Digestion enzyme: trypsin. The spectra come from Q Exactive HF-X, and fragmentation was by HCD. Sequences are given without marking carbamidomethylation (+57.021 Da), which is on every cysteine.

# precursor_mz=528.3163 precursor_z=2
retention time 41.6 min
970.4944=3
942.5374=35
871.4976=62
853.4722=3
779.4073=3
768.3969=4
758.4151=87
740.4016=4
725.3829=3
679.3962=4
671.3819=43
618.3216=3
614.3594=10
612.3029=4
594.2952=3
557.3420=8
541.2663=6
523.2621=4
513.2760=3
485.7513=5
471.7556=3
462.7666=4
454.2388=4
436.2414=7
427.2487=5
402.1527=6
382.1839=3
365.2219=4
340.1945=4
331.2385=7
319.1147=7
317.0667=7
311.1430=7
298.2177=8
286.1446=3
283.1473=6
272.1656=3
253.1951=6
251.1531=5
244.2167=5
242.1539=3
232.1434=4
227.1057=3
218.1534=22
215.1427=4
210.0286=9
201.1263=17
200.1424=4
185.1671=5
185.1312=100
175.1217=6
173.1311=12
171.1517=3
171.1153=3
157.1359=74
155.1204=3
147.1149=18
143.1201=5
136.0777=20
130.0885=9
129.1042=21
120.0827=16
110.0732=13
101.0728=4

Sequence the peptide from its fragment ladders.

The precursor sits at m/z 528.3163 with charge 2+, so the neutral mass is 1054.618 Da.

y series, reading in from the C-terminus, initial value water plus a proton (19.018):
y1 147.1149: +128.0971 = K
y2 218.1534: +71.0385 = A
y3 331.2385: +113.0851 = L/I
y5 557.3420: +226.1035 = tentatively E + P, order unknown
y6 614.3594: +57.0174 = G
y7 671.3819: +57.0225 = G
y8 758.4151: +87.0332 = S
y9 871.4976: +113.0825 = L/I
y10 942.5374: +71.0398 = A
Subtract the last y ion from the whole peptide (MH+): 113.09 = L/I

Starting from a proton (1.007), the b series reads from the N-terminus:
b2 185.1312: +184.1239 = tentatively A + L/I, order unknown
b3 298.2177: +113.0865 = L/I

From these steps alone: LALSGG[gap 226.1035]LAK. I and L are not distinguished.

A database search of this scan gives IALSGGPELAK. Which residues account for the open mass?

226.1035 = PE (calculated 226.095)
Whole peptide: calculated 1054.602 Da, measured 1054.618.

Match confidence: 99%
Marked peaks: 129.10 is y1-18 | 130.09 is y1-17 | 147.11 is y1 | 157.14 is a2 | 185.13 is b2 | 200.14 is y2-18 | 201.13 is y2-17 | 218.15 is y2 | 227.11 is int(PE) | 272.17 is int(ALS) | 298.22 is b3 | 331.24 is y3 | 340.19 is int(PEL) | 427.25 is y9-18(2+) | 462.77 is y10-18(2+) | 557.34 is y5 | 614.36 is y6 | 671.38 is y7 | 740.40 is y8-18 | 758.42 is y8 | 871.50 is y9 | 942.54 is y10